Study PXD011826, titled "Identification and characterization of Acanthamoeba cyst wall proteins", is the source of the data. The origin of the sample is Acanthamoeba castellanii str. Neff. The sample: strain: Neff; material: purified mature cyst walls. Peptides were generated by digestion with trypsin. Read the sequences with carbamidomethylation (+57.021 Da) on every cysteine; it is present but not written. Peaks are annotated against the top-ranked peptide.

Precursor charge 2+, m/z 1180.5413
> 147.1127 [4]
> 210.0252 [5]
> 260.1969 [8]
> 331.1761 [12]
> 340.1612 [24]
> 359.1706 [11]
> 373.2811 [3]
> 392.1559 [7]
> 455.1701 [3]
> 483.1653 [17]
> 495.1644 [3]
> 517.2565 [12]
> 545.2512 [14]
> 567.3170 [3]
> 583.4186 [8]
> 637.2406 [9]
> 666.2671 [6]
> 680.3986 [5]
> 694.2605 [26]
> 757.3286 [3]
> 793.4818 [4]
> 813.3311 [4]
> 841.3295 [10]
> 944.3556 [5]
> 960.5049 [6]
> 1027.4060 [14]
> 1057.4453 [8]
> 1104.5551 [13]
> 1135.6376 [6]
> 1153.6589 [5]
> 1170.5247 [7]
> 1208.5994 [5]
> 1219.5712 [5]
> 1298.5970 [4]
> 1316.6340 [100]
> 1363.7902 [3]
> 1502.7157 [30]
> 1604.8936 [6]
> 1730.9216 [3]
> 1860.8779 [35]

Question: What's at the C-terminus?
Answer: Lysine, i.e. K.

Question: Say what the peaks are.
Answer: [(147.1127, "y1"), (260.1969, "y2"), (340.1612, "b4"), (359.1706, "int(PGGF)"), (373.2811, "y3"), (483.1653, "b5-NH3"), (545.2512, "int(PGGFW)"), (583.4186, "y5"), (637.2406, "b7-NH3"), (694.2605, "b8-NH3"), (841.3295, "b9-NH3"), (960.5049, "y8"), (1027.4060, "b10-NH3"), (1104.5551, "y10"), (1219.5712, "y11"), (1316.6340, "y12"), (1502.7157, "y13"), (1860.8779, "y17")]

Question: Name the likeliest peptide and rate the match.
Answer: QGGPCPGGFWPDGSGCCPLIIK 90%

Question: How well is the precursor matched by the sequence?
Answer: Against the calculated m/z of 1180.5347, the error is +5.6 ppm.

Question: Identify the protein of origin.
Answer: IgA-specific serine endopeptidase (ACA1_188350, L8GSH0), residues 24 to 45.

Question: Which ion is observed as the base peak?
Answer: m/z 1316.6340 is assigned as y12, that is, the last 12 residues (PDGSGCCPLIIK), charge 1+.